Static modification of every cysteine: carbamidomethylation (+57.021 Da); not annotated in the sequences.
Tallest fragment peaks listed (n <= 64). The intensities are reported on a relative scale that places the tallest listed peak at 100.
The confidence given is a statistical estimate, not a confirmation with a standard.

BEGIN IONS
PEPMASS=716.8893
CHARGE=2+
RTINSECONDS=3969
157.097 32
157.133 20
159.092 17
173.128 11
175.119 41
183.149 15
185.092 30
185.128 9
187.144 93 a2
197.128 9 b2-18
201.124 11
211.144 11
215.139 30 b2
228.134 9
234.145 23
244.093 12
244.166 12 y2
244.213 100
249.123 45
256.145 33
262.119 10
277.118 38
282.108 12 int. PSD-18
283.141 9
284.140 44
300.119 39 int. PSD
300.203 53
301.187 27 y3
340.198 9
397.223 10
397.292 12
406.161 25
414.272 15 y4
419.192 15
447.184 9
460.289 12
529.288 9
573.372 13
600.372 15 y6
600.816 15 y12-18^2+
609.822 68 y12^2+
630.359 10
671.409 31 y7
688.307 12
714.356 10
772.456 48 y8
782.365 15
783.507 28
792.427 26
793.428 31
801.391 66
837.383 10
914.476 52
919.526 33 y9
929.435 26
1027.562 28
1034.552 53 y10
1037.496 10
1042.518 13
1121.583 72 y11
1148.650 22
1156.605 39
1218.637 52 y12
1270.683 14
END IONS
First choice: TLPSDFTASVIGPK [99%]
Modifications: none; Monoisotopic mass: 1431.7609 Da; Intensity explained: 36%; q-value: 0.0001; Source protein: Alkyl sulfatase, putative (EHI_086530, C4M8Z0); Species: Entamoeba histolytica; Residues whose order the peaks leave open: T1-L2, S9-V10, P13-K14

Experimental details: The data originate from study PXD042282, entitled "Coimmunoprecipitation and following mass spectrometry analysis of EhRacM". Sample organism: Entamoeba histolytica HM-1:IMSS. Recorded for this sample: strain: HM-1:IMSS; material: trophozoites; genotype: empty vector (pEhEx-HA mock); treatment: DSP crosslinking; medium: BIS medium; extract: anti-HA co-immunoprecipitation eluate. Protease for the digest: trypsin. Spectra were acquired on Orbitrap Fusion Lumos.